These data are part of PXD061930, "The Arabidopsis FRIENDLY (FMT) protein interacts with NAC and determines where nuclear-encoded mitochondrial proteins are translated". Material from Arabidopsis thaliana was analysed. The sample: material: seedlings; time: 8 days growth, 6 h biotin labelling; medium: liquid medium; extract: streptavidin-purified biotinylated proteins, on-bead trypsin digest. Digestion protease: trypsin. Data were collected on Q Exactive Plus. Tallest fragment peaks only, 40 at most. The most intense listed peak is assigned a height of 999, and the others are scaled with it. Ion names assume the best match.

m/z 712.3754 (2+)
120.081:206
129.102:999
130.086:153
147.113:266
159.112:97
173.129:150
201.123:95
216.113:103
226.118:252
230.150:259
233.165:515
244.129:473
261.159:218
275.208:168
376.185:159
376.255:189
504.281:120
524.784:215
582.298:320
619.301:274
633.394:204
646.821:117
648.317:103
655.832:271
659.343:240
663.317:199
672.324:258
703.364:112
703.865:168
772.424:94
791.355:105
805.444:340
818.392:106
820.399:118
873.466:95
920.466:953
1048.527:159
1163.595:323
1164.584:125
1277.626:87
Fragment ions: 147.11 [y1 +K], 275.21 [y2 +K], 376.26 [y3 +T], 633.39 [y6 +GSI], 805.44 [y8 +GD], 920.47 [y9 +N(+0.98)], 524.78 [y10++ +K], 1163.60 [y11 +D], 582.30 [y11++], 655.83 [y12++ +F], 261.16 [b2 +LF], 376.19 [b3 +D], 504.28 [b4 +K], 619.30 [b5 +N(+0.98)], 791.36 [b7 +GD], 1277.63 [b12], 129.10 [y1-H2O], 130.09 [y1-NH3], 646.82 [y12-H2O++], 233.17 [a2], 703.36 [p-H2O++], 703.87 [p-NH3++], 173.13 [int SI-CO], 201.12 [int SI], 230.15 [int TK], 244.13 [int DK], 120.08 [F immonium]
Ranking:
1) LFDKN(+0.98)GDGSITKK (secure)
Mods: deamidation on N5
Monoisotopic mass: 1422.7355 Da
Precursor mass error: +0.6 ppm
Explained intensity: 79%
Bonds covered: 9 of 12